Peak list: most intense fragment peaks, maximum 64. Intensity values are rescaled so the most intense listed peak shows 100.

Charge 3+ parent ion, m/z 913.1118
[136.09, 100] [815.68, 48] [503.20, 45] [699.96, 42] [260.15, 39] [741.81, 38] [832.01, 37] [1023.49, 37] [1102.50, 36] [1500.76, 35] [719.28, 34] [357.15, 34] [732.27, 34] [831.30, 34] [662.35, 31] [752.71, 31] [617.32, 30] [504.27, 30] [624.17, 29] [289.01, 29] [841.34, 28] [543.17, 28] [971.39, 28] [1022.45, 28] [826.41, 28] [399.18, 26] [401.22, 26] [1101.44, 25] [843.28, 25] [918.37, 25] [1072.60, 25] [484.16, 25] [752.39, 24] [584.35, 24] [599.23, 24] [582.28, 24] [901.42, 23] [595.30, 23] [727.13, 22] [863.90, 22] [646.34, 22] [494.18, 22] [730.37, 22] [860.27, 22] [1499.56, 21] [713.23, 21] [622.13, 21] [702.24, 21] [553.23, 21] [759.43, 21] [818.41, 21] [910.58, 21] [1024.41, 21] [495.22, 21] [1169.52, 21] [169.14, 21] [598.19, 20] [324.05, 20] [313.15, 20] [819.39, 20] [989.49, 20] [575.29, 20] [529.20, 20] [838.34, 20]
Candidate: LC[Carbamidomethyl]QSIVDTGTYPATELQQDLEDLK
Posterior probability: 0.90
Chemical formula: C117H189N29O44S; Monoisotopic mass: 2736.3164 Da; Error: -1.0 ppm; Backbone bonds with an ion: 8 of 23; Precursor neutral mass: 2736.314 Da; Order taken from the database: L1-T10, A13-E15, L16-Q17, L20-D22, L23-K24
Assignments:
136.09 imm. Y
260.15 y2
832.01 y14^2
732.27 y6
617.32 y5
971.39 y8-NH3
1101.44 y9
843.28 y7-NH3
584.35 b5-H2O
599.23 y5-H2O
860.27 y7
1499.56 y13
702.24 y12^2

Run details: The material is from Trichodesmium erythraeum IMS101. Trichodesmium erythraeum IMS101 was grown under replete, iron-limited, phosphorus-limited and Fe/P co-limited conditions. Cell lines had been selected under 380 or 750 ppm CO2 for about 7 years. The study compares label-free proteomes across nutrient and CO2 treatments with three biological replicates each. Digestion: trypsin. Spectra were acquired on Orbitrap Fusion. The fragment scans are low resolution (about ±0.5 m/z).